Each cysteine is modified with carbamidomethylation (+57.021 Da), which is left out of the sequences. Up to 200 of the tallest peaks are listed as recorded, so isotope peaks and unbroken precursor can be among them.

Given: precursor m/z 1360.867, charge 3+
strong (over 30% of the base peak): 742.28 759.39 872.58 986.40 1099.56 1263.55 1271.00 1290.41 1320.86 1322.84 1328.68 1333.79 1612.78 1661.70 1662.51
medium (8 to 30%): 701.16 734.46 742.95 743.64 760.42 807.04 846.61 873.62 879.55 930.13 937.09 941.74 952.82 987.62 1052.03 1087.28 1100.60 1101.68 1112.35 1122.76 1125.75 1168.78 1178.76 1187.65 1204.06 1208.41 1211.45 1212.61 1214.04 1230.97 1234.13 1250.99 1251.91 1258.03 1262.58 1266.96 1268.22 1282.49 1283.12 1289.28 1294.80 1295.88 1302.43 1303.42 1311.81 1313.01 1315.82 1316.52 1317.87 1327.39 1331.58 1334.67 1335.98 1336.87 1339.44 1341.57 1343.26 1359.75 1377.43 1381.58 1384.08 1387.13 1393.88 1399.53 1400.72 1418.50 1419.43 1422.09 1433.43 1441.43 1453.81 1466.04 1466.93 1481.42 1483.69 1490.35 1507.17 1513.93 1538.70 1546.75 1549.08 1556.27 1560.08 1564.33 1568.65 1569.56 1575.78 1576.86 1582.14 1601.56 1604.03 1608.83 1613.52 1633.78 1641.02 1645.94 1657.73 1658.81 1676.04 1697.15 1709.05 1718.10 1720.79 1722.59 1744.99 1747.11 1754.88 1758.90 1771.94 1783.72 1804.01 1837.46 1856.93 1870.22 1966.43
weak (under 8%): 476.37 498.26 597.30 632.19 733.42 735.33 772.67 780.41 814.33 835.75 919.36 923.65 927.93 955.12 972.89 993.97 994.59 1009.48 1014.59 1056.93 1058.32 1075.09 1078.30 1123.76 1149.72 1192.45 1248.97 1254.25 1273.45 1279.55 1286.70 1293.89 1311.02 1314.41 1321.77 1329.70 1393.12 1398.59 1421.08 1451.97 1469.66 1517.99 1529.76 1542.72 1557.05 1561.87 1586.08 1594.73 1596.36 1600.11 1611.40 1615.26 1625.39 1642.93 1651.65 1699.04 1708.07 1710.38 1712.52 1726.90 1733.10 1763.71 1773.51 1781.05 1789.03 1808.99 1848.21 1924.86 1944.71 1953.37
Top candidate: DETEYEYS(+79.97)GS(+79.97)EEEEEENDSGEPSSILNLPGESTLR
Estimated probability: 0.60
Other possibilities: DETEYEY(+79.97)S(+79.97)GSEEEEEENDSGEPSSILNLPGESTLR (0.05); DETEYEY(+79.97)SGS(+79.97)EEEEEENDSGEPSSILNLPGESTLR (0.05)
The site of the modification is ambiguous.
Observed mass: 4079.579 Da
Matched peaks (top candidate):
476.37  y4
742.28  y14++ or y7-NH3
759.39  y7
760.42  y7 iso1
872.58  y8
873.62  y8 iso1
930.13  b7
986.40  y9
1099.56  y10
1100.60  y10 iso1
1122.76  y21++
1212.61  y11
1290.41  b21-H2O++
1328.68  precursor-H3PO4+++
1481.42  b12-H3PO4
1483.69  y14
1556.27  b27-H3PO4++
1594.73  y15-H2O
1612.78  y15
1657.73  y29++
1661.70  b28++
1837.46  b14
1848.21  b33-H3PO4++
1966.43  b15

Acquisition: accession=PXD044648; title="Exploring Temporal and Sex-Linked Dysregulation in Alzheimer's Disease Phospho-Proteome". The origin of the sample is Mus musculus. The sample: material: hippocampus; time: 9 months of age; extract: TiO2-enriched phosphopeptides. Digested with trypsin. Fragmentation by CID; spectra measured on LTQ Orbitrap Elite. Fragments were measured at unit resolution, so match them within 0.5 m/z.